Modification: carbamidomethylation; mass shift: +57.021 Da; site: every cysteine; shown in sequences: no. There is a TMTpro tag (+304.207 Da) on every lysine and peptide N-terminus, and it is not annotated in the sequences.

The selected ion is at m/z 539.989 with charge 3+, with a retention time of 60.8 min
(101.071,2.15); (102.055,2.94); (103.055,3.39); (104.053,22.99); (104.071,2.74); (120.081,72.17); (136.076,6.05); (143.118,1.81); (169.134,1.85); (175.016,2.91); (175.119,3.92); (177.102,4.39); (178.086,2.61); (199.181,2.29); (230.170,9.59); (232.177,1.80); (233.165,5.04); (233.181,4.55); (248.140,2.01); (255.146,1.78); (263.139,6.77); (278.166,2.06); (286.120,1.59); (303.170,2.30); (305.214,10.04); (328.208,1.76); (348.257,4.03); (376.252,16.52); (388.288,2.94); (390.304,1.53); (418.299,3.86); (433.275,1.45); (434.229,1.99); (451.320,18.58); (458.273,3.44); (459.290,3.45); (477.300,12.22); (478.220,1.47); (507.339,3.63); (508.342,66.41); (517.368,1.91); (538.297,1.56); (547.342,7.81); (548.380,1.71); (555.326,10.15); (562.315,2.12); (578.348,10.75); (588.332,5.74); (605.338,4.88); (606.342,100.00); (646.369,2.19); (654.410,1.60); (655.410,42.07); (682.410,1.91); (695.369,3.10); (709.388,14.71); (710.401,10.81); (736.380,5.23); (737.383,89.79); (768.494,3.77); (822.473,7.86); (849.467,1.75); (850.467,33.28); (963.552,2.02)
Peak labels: [(102.055, "imm. E"), (104.053, "imm. M"), (120.081, "imm. F"), (305.214, "intact tag"), (328.208, "y_3++"), (348.257, "a_1"), (376.252, "b_1"), (451.320, "y_1"), (459.290, "b_2-H2O"), (477.300, "b_2"), (508.342, "y_2"), (578.348, "a_3"), (588.332, "b_3-H2O"), (606.342, "b_3"), (655.410, "y_3"), (709.388, "a_4"), (737.383, "b_4"), (768.494, "y_4"), (822.473, "a_5"), (850.467, "b_5"), (963.552, "b_6")]
Top hit: ATEMLIFGK
Posterior probability: 99%
Other possibilities: none
Modified residues: only the fixed ones; Molecular formula: C62[13C]14H126N12[15N]4O19S; Bonds covered: 8 of 8; From protein: Enoyl-CoA delta isomerase 2 (ECI2, O75521); Position in protein: 296-304; Organism: Homo sapiens; Observed mass: 1616.945 Da; Stretches of unproven order: none

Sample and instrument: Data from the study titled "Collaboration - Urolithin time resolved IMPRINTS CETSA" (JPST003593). The sample was obtained from Homo sapiens. HEK293 cells treated, heat-challenged (IMPRINTS-CETSA), soluble proteins digested, TMT16-labelled, pooled and fractionated offline; fractions analysed by LC-MS/MS on a Q Exactive. Sample details: strain: HEK293; material: cells; fraction: 18. The sample was digested using trypsin. The instrument in this experiment was Q Exactive; ions were fragmented by HCD.